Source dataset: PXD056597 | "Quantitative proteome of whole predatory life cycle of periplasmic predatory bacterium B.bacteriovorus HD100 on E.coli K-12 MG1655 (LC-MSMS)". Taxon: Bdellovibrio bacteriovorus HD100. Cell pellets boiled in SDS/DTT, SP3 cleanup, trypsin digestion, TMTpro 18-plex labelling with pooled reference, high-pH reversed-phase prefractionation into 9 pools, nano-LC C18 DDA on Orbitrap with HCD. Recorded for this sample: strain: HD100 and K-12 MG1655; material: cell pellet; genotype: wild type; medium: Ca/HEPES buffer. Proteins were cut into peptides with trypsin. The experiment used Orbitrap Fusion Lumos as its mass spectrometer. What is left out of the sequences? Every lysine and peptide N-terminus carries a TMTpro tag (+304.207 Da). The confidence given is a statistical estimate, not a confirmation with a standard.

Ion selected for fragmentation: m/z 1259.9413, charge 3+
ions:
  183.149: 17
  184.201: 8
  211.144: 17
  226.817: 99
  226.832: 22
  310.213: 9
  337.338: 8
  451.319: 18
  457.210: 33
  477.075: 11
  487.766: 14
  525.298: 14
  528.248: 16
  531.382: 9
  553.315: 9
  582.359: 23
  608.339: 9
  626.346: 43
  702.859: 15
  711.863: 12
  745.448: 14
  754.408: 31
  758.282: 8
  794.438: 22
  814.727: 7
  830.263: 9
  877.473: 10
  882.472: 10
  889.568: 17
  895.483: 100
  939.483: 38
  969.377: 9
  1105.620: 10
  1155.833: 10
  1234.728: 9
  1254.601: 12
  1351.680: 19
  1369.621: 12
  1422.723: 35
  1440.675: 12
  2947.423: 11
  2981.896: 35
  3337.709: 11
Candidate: GYTPATPIMDAPIVYEEGGAADDAEGQGDMK
Probability: 99%
Mods: only the fixed ones; Chemical formula: C151[13C]14H255N35[15N]4O57S2; Calculated monoisotopic mass: 3776.8047 Da; Precursor mass error: -0.7 ppm; Source protein: Penicillin-binding protein 1A (mrcA, Q6MRC8); Residues: 546-576; Species: Bdellovibrio bacteriovorus; Measured neutral mass: 3776.802 Da; Order not shown by the fragments: G1-Y2, P4-A5, P7-I8, M9-D10, P12-A21, D23-E25, G28-D29
Fragment matches:
895.483: b6
626.346: b3
939.483: y6
1422.723: b11
457.210: internal-PIMD
754.408: y4
582.359: y2
794.438: b5
1351.680: b10
451.319: y1
211.144: internal-PI
183.149: internal-PI-CO
528.248: internal-PIMDA
525.298: b2
1369.621: y10
1254.601: y9
1105.620: b8
877.473: b6-H2O
882.472: y5
608.339: b3-H2O
310.213: internal-PIV